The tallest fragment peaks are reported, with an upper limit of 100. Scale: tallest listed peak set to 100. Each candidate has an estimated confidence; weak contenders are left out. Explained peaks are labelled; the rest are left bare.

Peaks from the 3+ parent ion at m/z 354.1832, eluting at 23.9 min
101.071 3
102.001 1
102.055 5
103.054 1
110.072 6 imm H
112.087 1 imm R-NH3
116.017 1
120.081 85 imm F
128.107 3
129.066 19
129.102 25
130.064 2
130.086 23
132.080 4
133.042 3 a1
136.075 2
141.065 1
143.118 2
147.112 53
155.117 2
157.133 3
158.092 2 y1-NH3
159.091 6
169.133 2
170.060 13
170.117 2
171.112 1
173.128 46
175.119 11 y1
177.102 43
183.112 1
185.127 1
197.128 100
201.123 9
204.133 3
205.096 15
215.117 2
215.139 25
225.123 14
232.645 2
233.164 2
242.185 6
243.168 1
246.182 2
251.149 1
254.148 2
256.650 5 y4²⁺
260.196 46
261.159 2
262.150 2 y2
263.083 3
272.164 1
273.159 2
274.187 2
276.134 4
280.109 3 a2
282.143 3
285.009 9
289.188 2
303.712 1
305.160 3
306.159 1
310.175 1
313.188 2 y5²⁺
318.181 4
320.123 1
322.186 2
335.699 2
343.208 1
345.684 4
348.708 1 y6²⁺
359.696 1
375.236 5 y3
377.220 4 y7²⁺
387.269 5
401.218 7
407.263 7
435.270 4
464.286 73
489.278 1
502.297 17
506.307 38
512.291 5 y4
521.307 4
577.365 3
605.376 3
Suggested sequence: C(cam)FGAIHLSR
P(correct): 0.80
Runners-up: other - 0.20
Measured neutral mass: 1059.528 Da

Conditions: The sample originates from Arabidopsis thaliana. Anthers at flower stages 12-15 were collected; proteins were immunoprecipitated via the FLAG or GFP tag and analysed by LC-MS/MS on an LTQ instrument. Sample details: material: anthers; time: flower stage 12-15; genotype: QQS overexpression (35S:QQS-GFP); extract: anti-GFP immunoprecipitation. Proteolysis: trypsin. Mass spectrometer LTQ, fragmentation HCD.